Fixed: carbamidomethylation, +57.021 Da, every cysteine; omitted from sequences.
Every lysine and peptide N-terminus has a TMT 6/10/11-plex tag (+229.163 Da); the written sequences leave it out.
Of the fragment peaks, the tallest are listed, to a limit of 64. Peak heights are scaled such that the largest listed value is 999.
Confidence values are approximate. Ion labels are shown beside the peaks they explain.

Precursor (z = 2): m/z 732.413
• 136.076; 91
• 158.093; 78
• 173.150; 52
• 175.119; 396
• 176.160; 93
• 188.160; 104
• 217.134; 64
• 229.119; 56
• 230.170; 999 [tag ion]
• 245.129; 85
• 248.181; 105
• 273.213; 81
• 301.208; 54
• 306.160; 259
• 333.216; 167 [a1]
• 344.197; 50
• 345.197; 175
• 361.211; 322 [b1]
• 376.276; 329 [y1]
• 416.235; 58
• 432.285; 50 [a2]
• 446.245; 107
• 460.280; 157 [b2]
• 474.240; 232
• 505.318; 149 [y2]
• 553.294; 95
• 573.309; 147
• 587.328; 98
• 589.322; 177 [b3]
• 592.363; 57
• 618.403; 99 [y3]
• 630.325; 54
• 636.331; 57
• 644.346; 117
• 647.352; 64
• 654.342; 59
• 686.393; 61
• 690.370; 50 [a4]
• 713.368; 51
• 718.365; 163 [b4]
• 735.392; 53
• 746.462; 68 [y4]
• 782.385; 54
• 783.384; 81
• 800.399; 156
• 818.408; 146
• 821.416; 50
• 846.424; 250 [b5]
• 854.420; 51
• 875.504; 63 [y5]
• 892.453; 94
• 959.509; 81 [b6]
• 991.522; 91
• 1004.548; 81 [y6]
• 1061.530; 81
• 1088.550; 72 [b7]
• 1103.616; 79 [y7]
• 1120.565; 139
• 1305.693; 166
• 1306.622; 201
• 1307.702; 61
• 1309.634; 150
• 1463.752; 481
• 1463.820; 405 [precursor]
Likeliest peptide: MVEEQIEK, 99%
PTMs: only the fixed ones
Elemental formula: C58[13C]8H112N12[15N]2O20S
Calculated monoisotopic mass: 1462.8107 Da
Matched intensity: 43%
Measured neutral mass: 1462.811 Da
Termini: one end was not made by the enzyme
Residues whose order the peaks leave open: none

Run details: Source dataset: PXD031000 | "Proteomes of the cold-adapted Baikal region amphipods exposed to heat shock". Sample details: organism: Eulimnogammarus cyaneus; material: whole body; mixed conditions: heat shock (24.6 °C, 24 h), control 6 °C before and after exposition, pooled reference. The proteins underwent trypsin digestion. The instrument was Q Exactive. Fragments with a clear isotope pattern were recalculated as singly charged ions.